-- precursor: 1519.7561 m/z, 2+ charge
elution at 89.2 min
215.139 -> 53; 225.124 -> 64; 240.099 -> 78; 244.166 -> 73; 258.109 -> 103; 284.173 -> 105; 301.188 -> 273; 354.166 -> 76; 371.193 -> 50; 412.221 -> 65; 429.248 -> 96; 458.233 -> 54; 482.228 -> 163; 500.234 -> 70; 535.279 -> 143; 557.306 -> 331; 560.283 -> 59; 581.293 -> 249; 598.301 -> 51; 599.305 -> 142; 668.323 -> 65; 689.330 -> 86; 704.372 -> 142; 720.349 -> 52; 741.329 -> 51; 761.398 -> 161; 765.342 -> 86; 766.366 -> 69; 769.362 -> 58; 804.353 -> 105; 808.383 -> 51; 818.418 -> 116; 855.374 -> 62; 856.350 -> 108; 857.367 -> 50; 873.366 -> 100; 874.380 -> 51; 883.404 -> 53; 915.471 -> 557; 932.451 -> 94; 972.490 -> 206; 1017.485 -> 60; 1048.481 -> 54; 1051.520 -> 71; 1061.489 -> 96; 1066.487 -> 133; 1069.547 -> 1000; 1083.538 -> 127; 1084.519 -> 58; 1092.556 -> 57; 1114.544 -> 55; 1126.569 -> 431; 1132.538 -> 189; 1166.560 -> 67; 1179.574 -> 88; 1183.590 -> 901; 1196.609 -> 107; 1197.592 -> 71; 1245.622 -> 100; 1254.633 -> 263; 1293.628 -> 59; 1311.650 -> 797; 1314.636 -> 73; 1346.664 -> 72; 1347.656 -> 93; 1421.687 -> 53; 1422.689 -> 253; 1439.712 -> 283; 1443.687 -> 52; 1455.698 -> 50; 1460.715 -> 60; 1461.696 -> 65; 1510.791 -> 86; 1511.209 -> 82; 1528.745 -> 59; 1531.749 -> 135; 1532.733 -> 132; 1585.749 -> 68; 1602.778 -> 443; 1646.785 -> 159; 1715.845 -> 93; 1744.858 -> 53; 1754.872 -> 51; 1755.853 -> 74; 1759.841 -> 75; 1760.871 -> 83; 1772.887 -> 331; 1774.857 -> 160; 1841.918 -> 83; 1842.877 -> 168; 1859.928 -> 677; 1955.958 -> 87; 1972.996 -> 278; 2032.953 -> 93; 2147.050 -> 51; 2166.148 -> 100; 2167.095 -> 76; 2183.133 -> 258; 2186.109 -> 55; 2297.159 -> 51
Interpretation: ELEQVC[+57.0215]N[-17.0265]PIISGLYQGAGGPGPGGFGAQGPK
Confidence: moderate
Measured neutral mass: 3037.498 Da
Peak labels: {"1069.547": "y12", "1183.590": "y14", "1311.650": "y16", "1859.928": "y21", "915.471": "y10", "1602.778": "y18", "1126.569": "y13", "557.306": "y6", "1772.887": "y20", "1439.712": "y17", "1972.996": "y22", "301.188": "y3", "1254.633": "y15", "2183.133": "y24", "1422.689": "y17-NH3", "581.293": "b5-H2O", "972.490": "y11", "1842.877": "y21-NH3", "482.228": "b4-H2O", "761.398": "y8", "704.372": "y7", "599.305": "b5", "1066.487": "b9", "818.418": "y9", "856.350": "b7", "258.109": "int. EQ", "429.248": "y4", "1715.845": "y19", "1179.574": "b10", "1955.958": "y22-NH3", "1841.918": "y21-H2O", "240.099": "int. EQ-H2O", "354.166": "b3-H2O", "1755.853": "y20-NH3", "244.166": "y2", "500.234": "b4", "1585.749": "y18-NH3", "1166.560": "y14-NH3", "412.221": "y4-NH3", "225.124": "b2-H2O", "1048.481": "b9-H2O", "215.139": "a2", "720.349": "y17²⁺", "741.329": "b6-H2O", "371.193": "int. LEQ"}

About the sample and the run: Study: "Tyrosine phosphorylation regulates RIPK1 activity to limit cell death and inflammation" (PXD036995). Sampled organism(s): Homo sapiens. Sample details: strain: HEK293T; material: cells; genotype: overexpression of Flag-tagged human RIPK1; treatment: anti-Flag pull-down of Flag-RIPK1; extract: anti-Flag immunoprecipitate, in-gel tryptic digest. The protease here was trypsin. MS instrument: Orbitrap Fusion | fragmentation: HCD.